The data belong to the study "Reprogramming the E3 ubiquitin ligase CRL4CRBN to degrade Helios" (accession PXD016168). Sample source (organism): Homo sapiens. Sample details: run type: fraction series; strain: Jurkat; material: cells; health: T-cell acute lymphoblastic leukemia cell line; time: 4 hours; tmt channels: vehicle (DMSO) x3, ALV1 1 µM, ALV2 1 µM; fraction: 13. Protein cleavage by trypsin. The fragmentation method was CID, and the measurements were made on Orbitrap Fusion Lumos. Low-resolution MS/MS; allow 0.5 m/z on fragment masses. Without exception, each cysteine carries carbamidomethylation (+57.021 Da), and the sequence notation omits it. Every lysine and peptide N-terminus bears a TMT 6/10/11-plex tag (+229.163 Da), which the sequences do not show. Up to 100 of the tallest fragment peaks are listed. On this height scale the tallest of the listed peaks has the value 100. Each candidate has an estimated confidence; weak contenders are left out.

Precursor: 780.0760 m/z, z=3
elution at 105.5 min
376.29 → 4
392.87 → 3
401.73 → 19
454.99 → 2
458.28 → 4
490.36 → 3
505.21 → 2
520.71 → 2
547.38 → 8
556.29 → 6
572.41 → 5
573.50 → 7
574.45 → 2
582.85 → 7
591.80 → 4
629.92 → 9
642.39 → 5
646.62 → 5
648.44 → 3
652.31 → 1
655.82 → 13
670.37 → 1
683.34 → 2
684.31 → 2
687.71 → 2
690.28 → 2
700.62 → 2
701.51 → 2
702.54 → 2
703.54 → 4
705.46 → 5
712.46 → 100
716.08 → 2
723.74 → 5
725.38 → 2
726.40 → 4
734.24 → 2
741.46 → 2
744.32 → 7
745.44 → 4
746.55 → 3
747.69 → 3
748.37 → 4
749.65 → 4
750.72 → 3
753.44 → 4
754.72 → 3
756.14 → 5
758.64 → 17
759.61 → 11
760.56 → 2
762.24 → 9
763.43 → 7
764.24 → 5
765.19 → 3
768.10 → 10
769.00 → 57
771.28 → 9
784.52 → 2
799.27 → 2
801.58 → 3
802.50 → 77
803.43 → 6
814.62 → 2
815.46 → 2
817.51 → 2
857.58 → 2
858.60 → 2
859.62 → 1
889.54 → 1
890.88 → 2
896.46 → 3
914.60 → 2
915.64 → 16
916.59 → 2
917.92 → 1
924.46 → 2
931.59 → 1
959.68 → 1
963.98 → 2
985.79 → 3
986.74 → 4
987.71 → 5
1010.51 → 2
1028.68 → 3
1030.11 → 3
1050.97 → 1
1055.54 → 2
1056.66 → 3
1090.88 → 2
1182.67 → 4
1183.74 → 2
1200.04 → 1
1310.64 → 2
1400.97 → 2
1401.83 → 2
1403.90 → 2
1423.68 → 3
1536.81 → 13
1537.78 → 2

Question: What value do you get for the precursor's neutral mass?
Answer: From (m/z − 1.00728) × 3 we get 2337.206 Da.

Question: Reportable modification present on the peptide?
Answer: No, none to report.

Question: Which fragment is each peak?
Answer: [(376.29, "y(1)"), (490.36, "y(2)"), (547.38, "y(3)"), (648.44, "y(4)"), (705.46, "y(5)"), (802.50, "y(6)"), (401.73, "y(6)++"), (915.64, "y(7)"), (458.28, "y(7)++"), (1028.68, "y(8)"), (1182.67, "b(9)"), (591.80, "b(9)++"), (1310.64, "b(10)"), (655.82, "b(10)++"), (1423.68, "b(11)"), (712.46, "b(11)++"), (1536.81, "b(12)"), (769.00, "b(12)++"), (817.51, "b(13)++"), (896.46, "b(15)++"), (784.52, "y(6)-H2O"), (582.85, "b(9)-H2O++"), (803.43, "y(6) M+1"), (916.59, "y(7) M+1"), (1183.74, "b(9) M+1"), (1537.78, "b(12) M+1")]

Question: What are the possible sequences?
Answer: DCTSGPYTAQIIPGTGNK
Chance of being right: 0.99

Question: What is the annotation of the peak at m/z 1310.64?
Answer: At m/z 1310.64: b(10), corresponding to the first 10 residues (DCTSGPYTAQ), charge 1+.

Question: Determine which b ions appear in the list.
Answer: b9, b10, b11, b12, b13 and b15.

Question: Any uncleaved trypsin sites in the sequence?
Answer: Zero missed sites.